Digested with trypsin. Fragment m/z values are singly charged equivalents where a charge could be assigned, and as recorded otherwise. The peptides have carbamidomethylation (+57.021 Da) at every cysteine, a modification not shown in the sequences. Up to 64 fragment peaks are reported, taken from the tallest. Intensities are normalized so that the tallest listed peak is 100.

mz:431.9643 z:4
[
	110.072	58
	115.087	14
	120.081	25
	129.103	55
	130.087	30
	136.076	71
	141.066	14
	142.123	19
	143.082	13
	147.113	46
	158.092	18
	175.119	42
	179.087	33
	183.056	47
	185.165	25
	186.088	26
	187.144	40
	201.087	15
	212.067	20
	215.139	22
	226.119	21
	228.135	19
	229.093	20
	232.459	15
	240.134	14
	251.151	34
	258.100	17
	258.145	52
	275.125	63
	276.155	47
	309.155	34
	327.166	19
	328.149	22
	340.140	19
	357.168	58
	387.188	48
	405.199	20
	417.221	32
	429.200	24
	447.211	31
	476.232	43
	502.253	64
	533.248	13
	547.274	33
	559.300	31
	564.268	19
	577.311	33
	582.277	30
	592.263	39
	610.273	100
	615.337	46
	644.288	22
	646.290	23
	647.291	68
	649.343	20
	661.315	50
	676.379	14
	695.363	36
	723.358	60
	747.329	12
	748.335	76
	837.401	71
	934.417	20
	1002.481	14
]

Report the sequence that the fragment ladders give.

The 4+ precursor ion, m/z 431.9643, has neutral mass 1723.828 Da.

With water plus a proton (19.018) as the starting point, the y ladder from the C-terminus reads:
y1 147.113: +128.095 = K
y2 276.155: +129.042 = E
y3 405.199: +129.044 = E
y4 476.232: +71.033 = A
y5 547.274: +71.042 = A
y6 661.315: +114.041 = N
y ion 1002.481: +341.166 = residues left unassigned
The gap from the last y ion to the whole peptide (MH+) is 722.35, which corresponds to residues left unassigned

b ions read from the N-terminal end; the starting point is a proton (1.007):
b2 275.125: +274.118 = a gap consistent with H + H
b4 447.211: +172.086 = possibly A + T
b5 610.273: +163.062 = Y
b6 723.358: +113.085 = L/I
b7 837.401: +114.043 = N

Given the precursor mass, the b ion at 837.401 and the y ion at 661.315 break bonds that are 227.13 apart: possibly A + R, or L/I + N, or Q + V

So far the sequence reads [gap 274.118][gap 172.086]YLN[gap 227.13]NAAEEK, with masses in place of the unread parts. L is written for L/I.

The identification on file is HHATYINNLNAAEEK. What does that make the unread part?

- HH: calculated 274.118, observed 274.118
- AT: calculated 172.085, observed 172.086
- NL: calculated 227.127, observed 227.13
The peptide's calculated mass is 1723.828 Da.

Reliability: near certain
Assigned peaks:
147.113 y_1
276.155 y_2
405.199 y_3
476.232 y_4
547.274 y_5
661.315 y_6
1002.481 y_9
275.125 b_2
447.211 b_4
610.273 b_5
723.358 b_6
837.401 b_7
129.103 y_1-H2O
130.087 y_1-NH3
258.145 y_2-H2O
387.188 y_3-H2O
644.288 y_6-NH3
328.149 b_3-H2O
429.200 b_4-H2O
592.263 b_5-H2O
934.417 b_8-NH3
582.277 a_5
695.363 a_6
115.087 internal-AA-CO
143.082 internal-AA
158.092 internal-NA-CO
186.088 internal-NA
201.087 internal-AE
228.135 internal-IN
229.093 internal-NN
110.072 Imm-H
136.076 Imm-Y